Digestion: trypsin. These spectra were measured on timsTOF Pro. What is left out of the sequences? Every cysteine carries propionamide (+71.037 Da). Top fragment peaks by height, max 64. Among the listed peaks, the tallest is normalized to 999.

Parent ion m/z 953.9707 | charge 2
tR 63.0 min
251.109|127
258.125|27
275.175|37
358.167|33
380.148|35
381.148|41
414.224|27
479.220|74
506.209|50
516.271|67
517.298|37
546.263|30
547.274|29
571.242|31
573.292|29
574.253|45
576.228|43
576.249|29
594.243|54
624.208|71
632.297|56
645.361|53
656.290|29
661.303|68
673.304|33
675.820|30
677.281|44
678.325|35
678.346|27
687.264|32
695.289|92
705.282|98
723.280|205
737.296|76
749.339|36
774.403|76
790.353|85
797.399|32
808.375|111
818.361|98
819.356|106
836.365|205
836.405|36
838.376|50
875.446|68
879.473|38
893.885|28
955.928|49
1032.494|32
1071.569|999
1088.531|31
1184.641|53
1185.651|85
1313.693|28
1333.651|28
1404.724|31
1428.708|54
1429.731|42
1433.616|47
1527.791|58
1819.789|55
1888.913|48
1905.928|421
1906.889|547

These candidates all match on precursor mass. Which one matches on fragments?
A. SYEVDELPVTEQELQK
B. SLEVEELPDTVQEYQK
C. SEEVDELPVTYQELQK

Answer A: SYEVDELPVTEQELQK.

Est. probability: 0.99
Identified fragments: 1071.569 y9, 723.280 b6, 836.365 b7, 808.375 a7, 818.361 b7-H2O, 705.282 b6-H2O, 695.289 a6, 774.403 y6, 479.220 b4, 875.446 y7, 1527.791 y13, 594.243 b5, 1428.708 y12, 645.361 y5, 1184.641 y10, 576.228 b5-H2O, 517.298 y4, 275.175 y2, 380.148 b3, 1032.494 b9, 1313.693 y11